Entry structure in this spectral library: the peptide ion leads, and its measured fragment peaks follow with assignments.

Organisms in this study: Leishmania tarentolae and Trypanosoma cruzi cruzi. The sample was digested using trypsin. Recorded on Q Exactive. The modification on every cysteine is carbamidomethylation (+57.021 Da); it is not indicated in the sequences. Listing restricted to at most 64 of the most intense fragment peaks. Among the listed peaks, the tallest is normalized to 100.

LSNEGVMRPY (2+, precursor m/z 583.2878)
86.097 100 imm(L/I)
87.056 28 imm(N)
88.374 5
102.329 5
115.785 5
127.775 5
136.076 7 imm(Y)
155.118 6
173.128 18 a2
175.120 6
178.053 11
199.072 5
201.123 20 b2
202.082 14 int. SN
210.025 31
212.021 10
216.097 10 int. NE-CO
226.082 9 int. NE-H2O
240.764 5
244.092 19 int. NE
249.988 4
271.119 6
275.887 5
279.134 29 y2
297.155 7 b3-H2O
301.116 7
306.005 6
315.165 7 b3
349.748 5
435.234 15 y3
440.047 5
465.217 10
566.274 56 y4
665.338 18 y5
722.364 86 y6
723.579 5
774.348 6
833.396 10 y7-H2O
851.407 32 y7
887.433 6 b8
948.415 7 y8-NH3
965.451 41 y8
1035.450 13 y9-NH3
1052.479 35 y9
1063.443 7
Chance of being right: 99%